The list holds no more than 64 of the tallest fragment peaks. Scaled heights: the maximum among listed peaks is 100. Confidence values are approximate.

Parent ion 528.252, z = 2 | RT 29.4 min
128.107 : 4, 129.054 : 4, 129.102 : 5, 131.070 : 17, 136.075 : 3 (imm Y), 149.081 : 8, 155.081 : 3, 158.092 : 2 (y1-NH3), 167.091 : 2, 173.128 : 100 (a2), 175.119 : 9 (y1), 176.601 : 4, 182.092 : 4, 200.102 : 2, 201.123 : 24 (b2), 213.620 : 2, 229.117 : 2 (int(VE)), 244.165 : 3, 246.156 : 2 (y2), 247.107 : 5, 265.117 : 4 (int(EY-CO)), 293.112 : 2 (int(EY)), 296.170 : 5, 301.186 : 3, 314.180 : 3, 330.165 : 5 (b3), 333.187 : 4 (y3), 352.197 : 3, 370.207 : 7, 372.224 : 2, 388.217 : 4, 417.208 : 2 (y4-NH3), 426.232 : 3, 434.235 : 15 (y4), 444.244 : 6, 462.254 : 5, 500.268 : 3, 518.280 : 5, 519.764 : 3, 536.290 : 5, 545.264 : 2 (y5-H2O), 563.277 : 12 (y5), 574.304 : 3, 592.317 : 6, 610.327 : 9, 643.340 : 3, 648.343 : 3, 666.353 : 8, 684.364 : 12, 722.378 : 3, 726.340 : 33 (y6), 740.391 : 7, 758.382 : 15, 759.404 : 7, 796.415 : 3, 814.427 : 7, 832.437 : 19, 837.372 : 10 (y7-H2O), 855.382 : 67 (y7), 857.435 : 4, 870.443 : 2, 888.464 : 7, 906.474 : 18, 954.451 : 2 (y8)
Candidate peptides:
  TVEYETSAR [0.99]
Calculated mass: 1054.4931 Da
Share of listed intensity explained: 54%
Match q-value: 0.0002
Measured neutral mass: 1054.489 Da

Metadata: Taxonomy: Marchantia polymorpha. Proteolytic enzyme: trypsin. Instrument used: Orbitrap Exploris 480. Fragmentation used: HCD.